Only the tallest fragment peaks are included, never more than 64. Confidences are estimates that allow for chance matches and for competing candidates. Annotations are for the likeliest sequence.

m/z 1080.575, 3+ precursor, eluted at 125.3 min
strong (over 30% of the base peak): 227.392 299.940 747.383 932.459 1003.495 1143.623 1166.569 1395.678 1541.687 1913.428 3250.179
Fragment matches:
747.383 y7
932.459 y9
1003.495 y10
1166.569 y11
1395.678 y13
1143.623 b10
Assignment: LIDKFNELGIFVGSVVITQYAGQPAADAFR (prob. 60%)
Neutral mass: 3238.703 Da

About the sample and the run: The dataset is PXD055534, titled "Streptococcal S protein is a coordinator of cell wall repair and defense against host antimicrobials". The sample material stems from Streptococcus pneumoniae D39. Digestion enzyme: trypsin. Recorded on Orbitrap Exploris 480.